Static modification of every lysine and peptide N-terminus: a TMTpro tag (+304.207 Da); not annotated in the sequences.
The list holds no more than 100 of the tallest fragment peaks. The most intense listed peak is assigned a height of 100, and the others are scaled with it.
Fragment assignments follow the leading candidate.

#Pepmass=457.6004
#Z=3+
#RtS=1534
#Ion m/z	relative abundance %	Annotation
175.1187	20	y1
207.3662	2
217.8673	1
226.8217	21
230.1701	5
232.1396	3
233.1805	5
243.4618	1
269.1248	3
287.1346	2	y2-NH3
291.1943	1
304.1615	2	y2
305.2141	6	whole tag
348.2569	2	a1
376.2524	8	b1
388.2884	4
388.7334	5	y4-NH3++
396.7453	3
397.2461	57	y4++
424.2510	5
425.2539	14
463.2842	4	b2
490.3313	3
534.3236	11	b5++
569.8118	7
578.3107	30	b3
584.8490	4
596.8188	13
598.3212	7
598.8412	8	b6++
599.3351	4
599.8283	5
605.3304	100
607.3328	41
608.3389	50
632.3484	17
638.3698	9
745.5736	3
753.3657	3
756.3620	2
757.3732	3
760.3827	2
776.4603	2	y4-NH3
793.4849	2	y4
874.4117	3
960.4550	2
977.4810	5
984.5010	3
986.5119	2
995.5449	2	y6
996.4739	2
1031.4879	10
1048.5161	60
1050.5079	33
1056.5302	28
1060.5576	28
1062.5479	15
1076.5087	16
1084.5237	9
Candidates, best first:
  ASDGKER 95%
Theoretical neutral mass: 1369.7811 Da
Mass error: -1.2 ppm
Explained intensity: 23%
Backbone bonds with an ion: 5 of 6
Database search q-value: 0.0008
Precursor neutral mass: 1369.779 Da
Order not fixed by the main ion series: G4-K5

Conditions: Digested with trypsin. Note that the instrument was Orbitrap Fusion Lumos.